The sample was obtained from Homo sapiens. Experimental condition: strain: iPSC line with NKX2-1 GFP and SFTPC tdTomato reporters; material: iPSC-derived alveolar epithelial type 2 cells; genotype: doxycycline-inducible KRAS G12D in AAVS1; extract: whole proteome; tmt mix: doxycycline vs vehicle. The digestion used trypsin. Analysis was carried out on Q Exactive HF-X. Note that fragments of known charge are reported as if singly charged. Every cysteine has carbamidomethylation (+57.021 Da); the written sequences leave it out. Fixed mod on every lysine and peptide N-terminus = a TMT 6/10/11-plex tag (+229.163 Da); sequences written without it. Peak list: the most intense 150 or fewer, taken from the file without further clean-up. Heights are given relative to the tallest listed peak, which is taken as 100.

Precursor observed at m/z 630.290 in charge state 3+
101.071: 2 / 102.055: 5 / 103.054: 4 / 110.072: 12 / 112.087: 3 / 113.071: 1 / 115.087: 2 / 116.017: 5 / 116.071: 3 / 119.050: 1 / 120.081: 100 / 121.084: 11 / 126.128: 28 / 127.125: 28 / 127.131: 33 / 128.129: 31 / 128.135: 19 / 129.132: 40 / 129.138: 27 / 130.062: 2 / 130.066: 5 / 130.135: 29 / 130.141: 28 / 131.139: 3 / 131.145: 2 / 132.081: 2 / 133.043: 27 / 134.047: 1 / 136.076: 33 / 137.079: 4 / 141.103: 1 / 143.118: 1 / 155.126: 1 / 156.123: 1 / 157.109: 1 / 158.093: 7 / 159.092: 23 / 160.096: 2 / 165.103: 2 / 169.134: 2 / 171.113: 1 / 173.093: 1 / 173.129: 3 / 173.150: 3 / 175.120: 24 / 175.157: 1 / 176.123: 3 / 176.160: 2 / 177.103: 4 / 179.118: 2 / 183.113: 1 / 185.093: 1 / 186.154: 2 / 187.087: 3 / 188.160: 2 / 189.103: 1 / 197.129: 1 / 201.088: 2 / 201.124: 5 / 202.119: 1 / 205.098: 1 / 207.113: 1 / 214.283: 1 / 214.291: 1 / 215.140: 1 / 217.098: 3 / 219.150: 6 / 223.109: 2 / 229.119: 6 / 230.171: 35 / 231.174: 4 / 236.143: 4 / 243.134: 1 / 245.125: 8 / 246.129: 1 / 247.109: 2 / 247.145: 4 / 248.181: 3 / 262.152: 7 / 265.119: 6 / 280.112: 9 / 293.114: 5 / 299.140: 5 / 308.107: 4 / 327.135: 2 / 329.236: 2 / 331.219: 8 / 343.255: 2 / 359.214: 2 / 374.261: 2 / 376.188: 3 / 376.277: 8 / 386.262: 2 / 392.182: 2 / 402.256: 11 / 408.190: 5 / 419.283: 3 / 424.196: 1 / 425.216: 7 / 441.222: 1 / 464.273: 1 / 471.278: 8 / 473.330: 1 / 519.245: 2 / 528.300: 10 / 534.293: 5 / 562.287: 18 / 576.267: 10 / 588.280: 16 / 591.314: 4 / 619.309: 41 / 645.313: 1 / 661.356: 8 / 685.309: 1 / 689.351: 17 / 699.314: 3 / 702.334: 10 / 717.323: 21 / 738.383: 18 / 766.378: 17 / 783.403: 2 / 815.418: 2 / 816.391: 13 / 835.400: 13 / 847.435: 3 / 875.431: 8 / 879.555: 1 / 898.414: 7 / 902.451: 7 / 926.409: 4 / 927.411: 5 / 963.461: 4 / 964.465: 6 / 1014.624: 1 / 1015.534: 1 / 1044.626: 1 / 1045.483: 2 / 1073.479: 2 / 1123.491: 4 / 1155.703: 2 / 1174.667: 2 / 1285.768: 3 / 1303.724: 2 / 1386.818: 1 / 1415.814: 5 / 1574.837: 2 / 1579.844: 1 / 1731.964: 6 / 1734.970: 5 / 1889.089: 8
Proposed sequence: TACGFCFVEYYSR
Probability correct: 99%
Theoretical neutral mass: 1887.8487 Da
Share of listed intensity explained: 73%
Bonds covered: 12 of 12
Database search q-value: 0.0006
Precursor neutral mass: 1887.848 Da
Order not fixed by the main ion series: none
Peak assignments: 102.06 [imm. E]; 112.09 [imm. R-NH3]; 120.08 [imm. F]; 121.08 [imm. F M+1]; 126.13 [tag reporter]; 127.13 [tag reporter]; 127.13 [tag reporter]; 128.13 [tag reporter]; 128.14 [tag reporter]; 129.13 [tag reporter]; 129.14 [tag reporter]; 130.14 [tag reporter]; 130.14 [tag reporter]; 131.14 [tag reporter]; 131.15 [tag reporter]; 133.04 [imm. C(cam)]; 134.05 [imm. C(cam) M+1]; 136.08 [imm. Y]; 137.08 [imm. Y M+1]; 157.11 [y1-H2O]; 158.09 [y1-NH3]; 175.12 [y1]; 176.12 [y1 M+1]; 177.10 [GF-CO internal]; 201.12 [VE-CO internal]; 205.10 [GF internal]; 219.15 [FV-CO internal]; 229.12 [VE internal]; 230.17 [cleaved tag]; 231.17 [cleaved tag M+1]; 245.13 [y2-NH3]; 246.13 [y2-NH3 M+1]; 247.15 [FV internal]; 262.15 [y2]; 265.12 [EY-CO internal]; 280.11 [FC-CO internal]; 293.11 [EY internal]; 299.14 [YY-CO internal]; 308.11 [FC internal]; 327.14 [YY internal]; 331.22 [b1]; 374.26 [a2]; 376.19 [FVE internal]; 392.18 [VEY internal]; 402.26 [b2]; 408.19 [y3-NH3]; 425.22 [y3]; 534.29 [a3]; 562.29 [b3]; 588.28 [y4]; 591.31 [a4]; 619.31 [b4]; 699.31 [y5-H2O]; 717.32 [y5]; 738.38 [a5]; 766.38 [b5]; 816.39 [y6]; 898.41 [a6]; 926.41 [b6]; 963.46 [y7]; 1045.48 [a7]; 1073.48 [b7]; 1123.49 [y8]